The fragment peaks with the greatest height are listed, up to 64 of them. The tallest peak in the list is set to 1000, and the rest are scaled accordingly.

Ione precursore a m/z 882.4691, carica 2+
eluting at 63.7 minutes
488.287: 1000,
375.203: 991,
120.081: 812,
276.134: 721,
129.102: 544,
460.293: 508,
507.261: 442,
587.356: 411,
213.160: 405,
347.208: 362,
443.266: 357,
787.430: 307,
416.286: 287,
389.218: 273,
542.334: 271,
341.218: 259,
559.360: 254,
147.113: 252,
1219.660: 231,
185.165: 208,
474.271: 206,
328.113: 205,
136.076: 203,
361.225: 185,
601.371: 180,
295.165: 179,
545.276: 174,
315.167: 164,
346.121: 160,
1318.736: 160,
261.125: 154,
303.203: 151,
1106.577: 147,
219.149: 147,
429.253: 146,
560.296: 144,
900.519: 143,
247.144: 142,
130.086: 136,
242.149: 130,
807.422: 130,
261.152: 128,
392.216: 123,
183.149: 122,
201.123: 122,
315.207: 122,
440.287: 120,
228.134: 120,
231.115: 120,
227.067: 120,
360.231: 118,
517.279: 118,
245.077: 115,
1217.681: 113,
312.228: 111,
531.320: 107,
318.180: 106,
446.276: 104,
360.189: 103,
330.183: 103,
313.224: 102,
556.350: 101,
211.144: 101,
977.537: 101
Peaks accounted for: 147.113 [y1 +K], 303.203 [y3 +GV], 416.286 [y4 +L], 531.320 [y5 +D], 807.422 [y7 +FE], 977.537 [y9 +AV], 1106.577 [y10 +E], 1219.660 [y11 +I], 1318.736 [y12 +V], 315.167 [b3 +KAD], 545.276 [b5 +MV], 129.102 [y1-H2O], 130.086 [y1-NH3], 517.279 [a5], 120.081 [F immonium]
Sequence: KADMVIEAVFEDLGVK
Confidence: confident
Modifications: none | Formula: C79H130N18O25S | Theoretical neutral mass: 1762.9175 Da | Mass error: +3.5 ppm | Intensity explained: 24% | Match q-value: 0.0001 | Observed mass: 1762.924 Da | Peptide ends: one end was not made by the enzyme | Residues whose order the peaks leave open: K1-D3, A8-V9, F10-E11, G14-V15

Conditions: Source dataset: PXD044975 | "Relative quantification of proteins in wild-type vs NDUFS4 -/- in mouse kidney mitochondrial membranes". In terms of species, the sample is from Mus musculus. Sample details: material: kidney mitochondrial membranes; genotype: Ndufs4 knockout (-/-); health: Leigh syndrome model; time: age 4-5 weeks. The digestion used trypsin. Setup: Q Exactive HF, HCD.